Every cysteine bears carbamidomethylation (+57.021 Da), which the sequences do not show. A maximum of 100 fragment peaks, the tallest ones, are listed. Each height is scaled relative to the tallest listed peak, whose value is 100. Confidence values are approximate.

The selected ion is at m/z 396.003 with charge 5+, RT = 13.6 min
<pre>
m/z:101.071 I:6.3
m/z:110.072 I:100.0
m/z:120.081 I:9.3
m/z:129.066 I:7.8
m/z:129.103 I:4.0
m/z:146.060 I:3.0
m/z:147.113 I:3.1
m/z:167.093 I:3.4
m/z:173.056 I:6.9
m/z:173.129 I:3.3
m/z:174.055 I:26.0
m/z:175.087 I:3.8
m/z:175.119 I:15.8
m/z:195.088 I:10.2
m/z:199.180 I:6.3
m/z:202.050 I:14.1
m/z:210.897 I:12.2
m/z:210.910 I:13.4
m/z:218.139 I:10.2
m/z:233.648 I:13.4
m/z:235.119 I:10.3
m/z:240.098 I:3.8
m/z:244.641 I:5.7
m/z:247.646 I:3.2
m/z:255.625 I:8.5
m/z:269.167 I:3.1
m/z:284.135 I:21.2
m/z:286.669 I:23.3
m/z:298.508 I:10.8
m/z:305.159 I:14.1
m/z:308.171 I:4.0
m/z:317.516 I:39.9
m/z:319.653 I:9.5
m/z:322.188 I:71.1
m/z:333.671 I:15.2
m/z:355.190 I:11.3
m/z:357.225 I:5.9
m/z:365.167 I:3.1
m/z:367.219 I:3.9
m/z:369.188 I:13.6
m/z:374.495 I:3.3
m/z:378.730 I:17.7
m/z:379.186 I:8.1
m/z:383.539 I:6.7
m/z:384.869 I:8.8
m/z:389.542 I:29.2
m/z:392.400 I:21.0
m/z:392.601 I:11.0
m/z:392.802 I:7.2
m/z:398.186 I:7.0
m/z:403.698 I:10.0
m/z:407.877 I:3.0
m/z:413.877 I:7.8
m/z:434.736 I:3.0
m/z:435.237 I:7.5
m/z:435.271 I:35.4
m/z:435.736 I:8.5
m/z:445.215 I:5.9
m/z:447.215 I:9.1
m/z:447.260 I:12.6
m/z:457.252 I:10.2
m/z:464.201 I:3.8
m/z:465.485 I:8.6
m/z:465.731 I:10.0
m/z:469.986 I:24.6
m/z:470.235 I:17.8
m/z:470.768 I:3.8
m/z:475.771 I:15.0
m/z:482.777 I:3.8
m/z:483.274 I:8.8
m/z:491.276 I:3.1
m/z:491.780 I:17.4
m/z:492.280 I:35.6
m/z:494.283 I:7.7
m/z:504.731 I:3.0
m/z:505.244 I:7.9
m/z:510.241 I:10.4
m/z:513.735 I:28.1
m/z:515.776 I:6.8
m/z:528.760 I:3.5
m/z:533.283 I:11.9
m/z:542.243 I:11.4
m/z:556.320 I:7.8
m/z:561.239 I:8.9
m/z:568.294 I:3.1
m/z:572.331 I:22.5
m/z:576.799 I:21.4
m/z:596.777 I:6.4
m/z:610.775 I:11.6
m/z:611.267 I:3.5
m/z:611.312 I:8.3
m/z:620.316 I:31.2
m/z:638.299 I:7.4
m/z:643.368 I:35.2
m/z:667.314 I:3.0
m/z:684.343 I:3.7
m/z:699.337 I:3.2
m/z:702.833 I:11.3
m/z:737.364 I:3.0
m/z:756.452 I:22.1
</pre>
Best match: VTRHDGASSDGHLAHIFR
Estimated probability: 99%
Theoretical neutral mass: 1974.9773 Da
Intensity explained: 63%
Bonds covered: 15 of 17
Protein: Nuclear prelamin A recognition factor (NARF, Q9UHQ1)
Location: 287-304
Peak annotations: y1 (175.12); y2 (322.19); y3 (435.27); y3²⁺ (218.14); y4 (572.33); y4²⁺ (286.67); y5 (643.37); y6 (756.45); y6²⁺ (378.73); y7²⁺ (447.26); y7³⁺ (298.51); y8²⁺ (475.77); y8³⁺ (317.52); y9²⁺ (533.28); y10²⁺ (576.80); y10³⁺ (384.87); y11²⁺ (620.32); y11³⁺ (413.88); y13²⁺ (684.34); b3 (357.23); b4 (494.28); b4²⁺ (247.65); b5²⁺ (305.16); b6²⁺ (333.67); b7 (737.36); b7²⁺ (369.19); b10²⁺ (513.74); b11²⁺ (542.24); b12²⁺ (610.78); b13²⁺ (667.31); b13³⁺ (445.22); b14²⁺ (702.83); y11-H2O²⁺ (611.31); b8-H2O²⁺ (403.70); b9-H2O²⁺ (447.22); b10-H2O²⁺ (504.73); a2 (173.13); prec-H2O⁵⁺ (392.40); prec-NH3⁵⁺ (392.60); GA-CO internal (101.07); GA internal (129.07); GH-CO internal (167.09); DG internal (173.06); GH internal (195.09); GHL internal (308.17); TRHD internal (510.24); imm. H (110.07); imm. F (120.08); prec-NH3⁵⁺ M+1 (392.80)

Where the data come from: In terms of species, the sample is from Homo sapiens. Experimental condition: strain: U2OS; material: cells; method: Q Exactive HF; fraction: F5. Digestion enzyme: trypsin. The method of fragmentation was HCD.